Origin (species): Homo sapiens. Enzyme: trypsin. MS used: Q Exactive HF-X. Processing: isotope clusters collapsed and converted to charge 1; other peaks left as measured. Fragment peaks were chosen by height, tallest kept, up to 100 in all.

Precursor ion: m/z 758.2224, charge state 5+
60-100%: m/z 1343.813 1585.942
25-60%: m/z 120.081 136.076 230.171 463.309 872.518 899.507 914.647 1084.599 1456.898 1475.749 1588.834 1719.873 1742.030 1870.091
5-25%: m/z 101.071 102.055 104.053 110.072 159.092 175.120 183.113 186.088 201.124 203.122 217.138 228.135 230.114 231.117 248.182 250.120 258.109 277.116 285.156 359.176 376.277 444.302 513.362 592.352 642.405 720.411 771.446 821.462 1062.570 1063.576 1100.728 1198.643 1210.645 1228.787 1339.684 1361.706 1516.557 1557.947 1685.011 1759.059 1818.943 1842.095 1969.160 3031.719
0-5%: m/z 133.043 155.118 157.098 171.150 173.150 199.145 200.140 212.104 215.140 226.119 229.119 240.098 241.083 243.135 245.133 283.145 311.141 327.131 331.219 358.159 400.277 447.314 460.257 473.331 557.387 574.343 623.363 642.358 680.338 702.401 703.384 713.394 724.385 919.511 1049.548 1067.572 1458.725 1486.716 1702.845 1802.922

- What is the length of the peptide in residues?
  Peptide length = 26 residues.

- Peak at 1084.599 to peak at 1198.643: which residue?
  Delta = 114.044; match: asparagine (N) (residue mass 114.043).

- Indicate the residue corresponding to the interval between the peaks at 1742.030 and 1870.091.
  The distance between the peaks is 128.061, which fits the residue mass of glutamine (Q), 128.059.

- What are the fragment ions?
  101.071 Q immonium; 102.055 E immonium; 104.053 M immonium; 136.076 Y immonium; 157.098 internal VG; 159.092 W immonium; 171.150 internal VV-CO; 175.120 y1; 186.088 internal GQ; 199.145 internal VV; 200.140 internal QV-CO; 201.124 internal DL-CO; 203.122 internal VM-CO; 212.104 internal NP; 215.140 internal LE-CO; 217.138 internal ML-CO; 228.135 internal QV; 229.119 internal DL; 230.171 cleaved tag; 231.117 internal VM; 243.135 internal LE; 245.133 internal ML; 285.156 internal VGQ; 327.131 internal NPD; 331.219 b1; 359.176 internal MLN; 444.302 b2; 557.387 b3; 872.518 y5; 914.647 b4; 1067.572 y7-NH3; 1084.599 y7; 1100.728 b5; 1198.643 y8; 1228.787 b6; 1343.813 b7; 1361.706 y9; 1456.898 b8; 1458.725 y10-NH3; 1475.749 y10; 1557.947 a9; 1585.942 b9; 1588.834 y11; 1685.011 b10; 1702.845 y12-NH3; 1719.873 y12; 1742.030 b11; 1818.943 y13; 1842.095 a12; 1870.091 b12; 1969.160 b13

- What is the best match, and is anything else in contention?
  #1 [TMT6plex]-TIIK[TMT6plex]WQDLEVGQVVMLNYNPDNPK[TMT6plex]ER: very high

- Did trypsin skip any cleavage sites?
  Cleavage was missed after K4 and K24, for a total of 2.

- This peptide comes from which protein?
  E3 ubiquitin-protein ligase UHRF1 (UHRF1, Q96T88), residues 210 to 235.

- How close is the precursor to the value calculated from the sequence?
  The mass error is +0.2 ppm, as the calculated m/z is 758.2222.

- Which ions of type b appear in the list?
  b1, b2, b3, b4, b5, b6, b7, b8, b9, b10, b11, b12 and b13.